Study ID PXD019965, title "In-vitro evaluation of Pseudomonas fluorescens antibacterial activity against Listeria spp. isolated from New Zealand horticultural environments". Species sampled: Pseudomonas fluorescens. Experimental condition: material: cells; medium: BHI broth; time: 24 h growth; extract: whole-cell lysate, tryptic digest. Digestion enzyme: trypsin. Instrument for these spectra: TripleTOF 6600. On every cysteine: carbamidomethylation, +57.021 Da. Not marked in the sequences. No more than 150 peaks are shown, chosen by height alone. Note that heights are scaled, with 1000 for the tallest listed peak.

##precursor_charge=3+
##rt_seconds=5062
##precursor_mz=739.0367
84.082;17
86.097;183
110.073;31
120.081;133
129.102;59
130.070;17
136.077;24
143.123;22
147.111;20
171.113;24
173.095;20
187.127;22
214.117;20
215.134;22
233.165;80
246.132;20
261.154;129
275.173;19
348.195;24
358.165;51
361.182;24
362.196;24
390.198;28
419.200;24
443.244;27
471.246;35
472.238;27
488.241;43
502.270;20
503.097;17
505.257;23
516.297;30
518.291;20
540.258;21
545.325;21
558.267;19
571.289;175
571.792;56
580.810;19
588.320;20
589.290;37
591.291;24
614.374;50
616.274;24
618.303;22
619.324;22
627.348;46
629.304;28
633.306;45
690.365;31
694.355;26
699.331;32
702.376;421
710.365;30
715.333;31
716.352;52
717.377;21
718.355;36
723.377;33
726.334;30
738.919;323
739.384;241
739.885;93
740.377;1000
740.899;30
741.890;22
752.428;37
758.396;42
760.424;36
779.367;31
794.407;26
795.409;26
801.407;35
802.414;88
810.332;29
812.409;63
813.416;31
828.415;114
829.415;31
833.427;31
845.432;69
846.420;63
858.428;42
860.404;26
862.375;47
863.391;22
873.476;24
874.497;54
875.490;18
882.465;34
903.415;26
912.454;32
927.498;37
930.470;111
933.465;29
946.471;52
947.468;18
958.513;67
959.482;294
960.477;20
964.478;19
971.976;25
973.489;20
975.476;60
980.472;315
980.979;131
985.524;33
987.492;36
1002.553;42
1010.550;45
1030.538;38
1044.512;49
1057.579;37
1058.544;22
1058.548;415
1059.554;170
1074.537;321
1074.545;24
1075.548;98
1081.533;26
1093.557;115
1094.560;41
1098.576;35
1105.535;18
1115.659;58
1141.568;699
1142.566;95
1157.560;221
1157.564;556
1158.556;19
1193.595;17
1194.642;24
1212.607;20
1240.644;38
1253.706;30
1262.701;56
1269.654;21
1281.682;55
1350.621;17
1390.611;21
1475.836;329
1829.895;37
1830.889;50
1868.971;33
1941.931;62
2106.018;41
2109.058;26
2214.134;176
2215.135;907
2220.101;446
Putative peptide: YGHLPM(ox)IFVPGGPMPSGISNK, very strong, 99%
PTMs: oxidation on M6 | Molecular formula: C101H155N25O27S2 | Monoisotopic mass: 2214.0966 Da | Mass error: -3.7 ppm | Matched intensity: 23% | Cleavages seen: 12 of 20 | Neutral mass: 2214.088 Da | Order taken from the database: Y1-M6, P15-S16, G17-S19
Interpreted peaks: 84.082 = immonium K-NH3, 86.097 = immonium L/I, 110.073 = immonium H, 120.081 = immonium F, 129.102 = y1-H2O, 136.077 = immonium Y, 147.111 = y1, 261.154 = y2, 358.165 = b6++, 488.241 = b8++, 518.291 = y5, 571.289 = y12++, 571.792 = y12++ isotope, 694.355 = y14++, 702.376 = y7, 715.333 = b6, 741.890 = y15-H2O++, 828.415 = b7, 829.415 = b7 isotope, 833.427 = y8, 912.454 = y9-H2O, 930.470 = y9, 975.476 = b8, 987.492 = y10, 1010.550 = b9-CH4SO, 1044.512 = y11, 1074.545 = b9, 1141.568 = y12, 1142.566 = y12 isotope, 1240.644 = y13